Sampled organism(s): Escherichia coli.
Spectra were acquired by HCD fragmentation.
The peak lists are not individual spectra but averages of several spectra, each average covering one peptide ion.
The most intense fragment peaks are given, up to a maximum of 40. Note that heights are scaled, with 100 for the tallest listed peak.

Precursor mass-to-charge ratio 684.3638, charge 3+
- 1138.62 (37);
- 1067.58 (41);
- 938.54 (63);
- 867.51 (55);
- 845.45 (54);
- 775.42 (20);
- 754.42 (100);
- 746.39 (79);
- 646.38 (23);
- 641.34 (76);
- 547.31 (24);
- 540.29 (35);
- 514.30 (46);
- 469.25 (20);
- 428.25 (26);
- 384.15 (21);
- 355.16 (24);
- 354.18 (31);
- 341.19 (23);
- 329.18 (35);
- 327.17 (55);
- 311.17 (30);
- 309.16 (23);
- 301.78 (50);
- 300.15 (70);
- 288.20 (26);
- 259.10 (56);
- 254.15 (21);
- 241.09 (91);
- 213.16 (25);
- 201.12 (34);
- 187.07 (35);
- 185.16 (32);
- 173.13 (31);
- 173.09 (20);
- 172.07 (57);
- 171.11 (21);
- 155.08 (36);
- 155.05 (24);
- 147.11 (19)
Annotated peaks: y1 +K at 147.11; y3 +GH at 341.19; y4 +Q at 469.25; y5 +A at 540.29; y6 +T at 641.34; y7 +L at 754.42; y8 +I at 867.51; y9 +A at 938.54; y10 +E at 1067.58; y11 +A at 1138.62; b2 +GN at 172.07; b3 +S at 259.10; b2-17 at 155.05; b3-18 at 241.09; b4-18 at 354.18; b4-17 at 355.16; internal-TA-18 at 155.08; internal-VA at 171.11; internal-TA at 173.09; internal-SL-28 at 173.13; internal-LV-28 at 185.16; internal-SL at 201.12; internal-LV at 213.16; internal-VAE at 300.15; internal-NSLL at 428.25
Candidate peptides:
- GNSLLVAEEAEAILTAQGHK, probability 0.99
Mods: none
Formula: C88H147N25O31
Share of listed intensity explained: 66%
Protein match: Flavodoxin YqcA (yqcA, P65367)
Organism: Escherichia coli